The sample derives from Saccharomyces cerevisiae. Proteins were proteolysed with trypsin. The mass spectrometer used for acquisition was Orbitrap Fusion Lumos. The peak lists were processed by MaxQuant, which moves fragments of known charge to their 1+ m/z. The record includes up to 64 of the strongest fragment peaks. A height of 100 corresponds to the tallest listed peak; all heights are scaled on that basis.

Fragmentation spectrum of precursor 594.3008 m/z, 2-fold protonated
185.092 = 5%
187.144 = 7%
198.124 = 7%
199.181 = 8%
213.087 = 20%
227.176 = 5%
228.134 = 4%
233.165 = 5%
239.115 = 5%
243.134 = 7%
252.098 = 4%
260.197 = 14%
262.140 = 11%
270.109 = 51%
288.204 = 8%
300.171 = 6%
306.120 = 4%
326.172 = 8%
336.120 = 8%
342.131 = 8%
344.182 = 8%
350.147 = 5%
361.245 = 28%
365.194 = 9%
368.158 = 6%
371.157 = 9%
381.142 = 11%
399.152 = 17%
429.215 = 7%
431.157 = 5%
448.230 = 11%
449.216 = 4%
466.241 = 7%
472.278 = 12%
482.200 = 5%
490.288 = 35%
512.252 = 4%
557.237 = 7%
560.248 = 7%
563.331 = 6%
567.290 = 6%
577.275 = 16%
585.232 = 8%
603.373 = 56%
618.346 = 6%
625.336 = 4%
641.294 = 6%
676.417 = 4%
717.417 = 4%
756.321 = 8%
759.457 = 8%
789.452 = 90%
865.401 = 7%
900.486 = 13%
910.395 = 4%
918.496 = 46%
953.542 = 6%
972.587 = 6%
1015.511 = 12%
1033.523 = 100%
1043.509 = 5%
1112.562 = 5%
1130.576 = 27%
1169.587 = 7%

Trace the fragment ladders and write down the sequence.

Precursor neutral mass is 1186.587 Da (m/z 594.3008, charge state 2+).

y ions in order from the C-terminus, measured from water plus a proton (19.018):
y2 260.197: +241.179 = a gap consistent with K + L/I
y3 361.245: +101.048 = T
y4 490.288: +129.043 = E
y5 603.373: +113.085 = L/I
y6 789.452: +186.079 = W
y7 918.496: +129.044 = E
y8 1033.523: +115.027 = D
y9 1130.576: +97.053 = P
From the final y ion to the whole peptide (MH+): 57.02 = G

b series, read from the N-terminus, beginning at a proton (1.007):
b? 270.109: +269.102 = an open gap
b? 399.152: +129.043 = E
b? 585.232: +186.080 = W

Sequence with mass gaps: GPDEWLET<241.179>. Mass does not tell L from I, so L stands for either.

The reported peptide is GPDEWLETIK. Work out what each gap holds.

241.179: IK, 241.179 by calculation
Peptide mass: 1186.587 Da (calculated).

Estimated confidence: high, 99%
Peak labels: 185.092 is int(PD-CO), 213.087 is int(PD), 243.134 is int(LE), 252.098 is b3-H2O, 260.197 is y2, 270.109 is b3, 300.171 is int(WL), 326.172 is int(LET-H2O), 342.131 is int(PDE), 344.182 is int(LET), 361.245 is y3, 371.157 is a4, 381.142 is b4-H2O, 399.152 is b4, 429.215 is int(EWL), 431.157 is int(DEW), 472.278 is y4-H2O, 490.288 is y4, 557.237 is a5, 585.232 is b5, 603.373 is y5, 641.294 is int(PDEWL), 789.452 is y6, 900.486 is y7-H2O, 910.395 is b8-H2O, 918.496 is y7, 1015.511 is y8-H2O, 1033.523 is y8, 1112.562 is y9-H2O, 1130.576 is y9